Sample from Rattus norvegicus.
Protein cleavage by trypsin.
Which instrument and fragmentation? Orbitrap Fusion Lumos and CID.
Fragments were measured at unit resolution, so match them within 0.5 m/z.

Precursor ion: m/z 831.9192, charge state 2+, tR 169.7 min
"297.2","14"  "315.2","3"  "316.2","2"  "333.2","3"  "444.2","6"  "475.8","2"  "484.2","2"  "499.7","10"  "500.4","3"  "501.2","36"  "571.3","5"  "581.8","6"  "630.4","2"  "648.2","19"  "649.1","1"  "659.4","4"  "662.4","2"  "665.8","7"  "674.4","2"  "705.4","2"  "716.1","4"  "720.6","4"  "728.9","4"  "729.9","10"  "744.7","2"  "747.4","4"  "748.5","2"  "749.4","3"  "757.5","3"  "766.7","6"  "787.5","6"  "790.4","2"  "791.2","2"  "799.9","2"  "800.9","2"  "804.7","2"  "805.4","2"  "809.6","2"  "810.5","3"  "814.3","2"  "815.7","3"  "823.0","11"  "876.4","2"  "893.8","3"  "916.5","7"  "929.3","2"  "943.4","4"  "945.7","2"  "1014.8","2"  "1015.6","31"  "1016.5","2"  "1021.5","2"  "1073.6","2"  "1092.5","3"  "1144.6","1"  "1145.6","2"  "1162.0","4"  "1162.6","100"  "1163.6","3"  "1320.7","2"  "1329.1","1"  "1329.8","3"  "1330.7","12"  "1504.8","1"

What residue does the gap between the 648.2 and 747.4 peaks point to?
The residue matching the gap of 99.2 is valine (V), residue mass 99.1.

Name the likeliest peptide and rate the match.
[+229.1629]-ITGTNAEVM[+15.9949]PAQW 0.99

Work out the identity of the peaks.
333.2	y2
444.2	b2
501.2	y4
648.2	y5
649.1	y5 isotope
747.4	y6
748.5	y6 isotope
787.5	b6
823.0	precursor-H2O 2+
916.5	b7
929.3	y8-H2O
1015.6	b8
1016.5	b8 isotope
1162.6	y10 or b9
1320.7	y12
1330.7	b11

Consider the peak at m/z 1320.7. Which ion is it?
Ion y12 is the peak at m/z 1320.7: the last 12 residues (TGTNAEVMPAQW), charge 1+.